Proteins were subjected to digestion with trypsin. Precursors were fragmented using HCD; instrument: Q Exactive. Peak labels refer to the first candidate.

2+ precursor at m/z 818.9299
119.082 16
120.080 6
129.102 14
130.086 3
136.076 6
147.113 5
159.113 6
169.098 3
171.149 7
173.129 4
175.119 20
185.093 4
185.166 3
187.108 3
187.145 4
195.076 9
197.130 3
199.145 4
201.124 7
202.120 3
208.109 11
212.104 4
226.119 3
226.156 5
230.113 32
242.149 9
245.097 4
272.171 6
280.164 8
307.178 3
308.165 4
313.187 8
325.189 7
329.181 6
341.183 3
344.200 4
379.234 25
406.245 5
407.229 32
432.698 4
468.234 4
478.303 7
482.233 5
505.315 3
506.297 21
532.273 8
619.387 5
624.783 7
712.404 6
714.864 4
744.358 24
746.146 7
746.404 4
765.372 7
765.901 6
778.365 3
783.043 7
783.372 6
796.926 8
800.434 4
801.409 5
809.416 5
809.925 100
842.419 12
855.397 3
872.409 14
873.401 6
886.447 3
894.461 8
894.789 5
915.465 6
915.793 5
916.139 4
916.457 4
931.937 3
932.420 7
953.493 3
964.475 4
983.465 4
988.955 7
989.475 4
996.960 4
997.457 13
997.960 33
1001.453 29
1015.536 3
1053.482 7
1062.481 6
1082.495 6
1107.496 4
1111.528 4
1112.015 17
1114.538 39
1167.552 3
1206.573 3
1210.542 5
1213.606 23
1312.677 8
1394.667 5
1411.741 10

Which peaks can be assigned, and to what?
175.12: y1 +R, 532.27: y4 +EVE, 744.36: y6 +PD, 872.41: y7 +Q, 1001.45: y8 +E, 1114.54: y9 +I, 1213.61: y10 +V, 1312.68: y11 +V, 1411.74: y12 +V, 226.12: b2 +QP, 325.19: b3 +V, 208.11: b2-H2O, 307.18: b3-H2O, 406.25: b4-H2O, 407.23: b4-NH3, 505.32: b5-H2O, 506.30: b5-NH3, 619.39: b6-NH3, 809.93: prec-H2O 2+, 171.15: internal VV-CO, 197.13: internal PV, 199.15: internal VV

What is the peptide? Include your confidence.
- QPVVVIEQPDEVER (99%)

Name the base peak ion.
What appears at m/z 809.925 is prec-H2O 2+, namely the whole peptide after loss of water.

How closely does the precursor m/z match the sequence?
The theoretical value, m/z 818.9307, yields a relative error of -0.9 ppm.